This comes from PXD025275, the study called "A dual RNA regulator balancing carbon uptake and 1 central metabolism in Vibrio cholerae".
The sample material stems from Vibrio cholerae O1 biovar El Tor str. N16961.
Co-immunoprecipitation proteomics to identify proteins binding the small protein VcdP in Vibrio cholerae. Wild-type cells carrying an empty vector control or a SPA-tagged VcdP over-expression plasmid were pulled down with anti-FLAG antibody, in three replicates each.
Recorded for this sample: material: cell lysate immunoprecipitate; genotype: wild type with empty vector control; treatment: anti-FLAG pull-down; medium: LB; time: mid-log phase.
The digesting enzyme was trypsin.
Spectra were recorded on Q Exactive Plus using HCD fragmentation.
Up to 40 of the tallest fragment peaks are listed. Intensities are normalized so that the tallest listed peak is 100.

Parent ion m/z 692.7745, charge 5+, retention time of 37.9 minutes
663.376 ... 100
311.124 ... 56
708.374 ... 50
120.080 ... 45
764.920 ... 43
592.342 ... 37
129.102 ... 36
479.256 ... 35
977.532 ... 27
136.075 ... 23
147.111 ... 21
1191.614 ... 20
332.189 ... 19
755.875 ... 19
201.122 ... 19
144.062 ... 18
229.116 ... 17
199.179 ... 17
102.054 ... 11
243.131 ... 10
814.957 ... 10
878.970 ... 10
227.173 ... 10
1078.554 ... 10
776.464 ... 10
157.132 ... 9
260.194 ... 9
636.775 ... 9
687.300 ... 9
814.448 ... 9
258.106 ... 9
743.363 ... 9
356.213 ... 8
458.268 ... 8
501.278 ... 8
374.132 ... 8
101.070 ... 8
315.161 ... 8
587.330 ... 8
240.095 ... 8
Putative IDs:
  KHQKPVPAMGVQGGIVEQEAAIDVSNIAIFNAK (very likely)
Modified residues: none
Molecular formula: C153H251N43O46S
Precursor mass error: +0.5 ppm
Bond coverage: 14 of 32
Species: Vibrio cholerae
Precursor neutral mass: 3458.836 Da
Order not shown by the fragments: K1-V11, Q12-G14, Q18-A21, D23-V24, S25-N26, N31-A32
Peak annotations: 101.070 imm Q | 102.054 imm E | 120.080 imm F | 129.102 y1-H2O | 147.111 y1 | 201.122 y2-NH3 | 229.116 internal VE | 240.095 internal EQ-H2O | 258.106 internal EQ | 315.161 y3-NH3 | 332.189 y3 | 479.256 y4 | 587.330 b11++ | 592.342 y5 | 663.376 y6 | 708.374 b14++ | 764.920 b15++ | 776.464 y7 | 814.448 b16++ | 814.957 b16++ iso1 | 878.970 b17++ | 977.532 y9 | 1078.554 b21++ | 1191.614 y11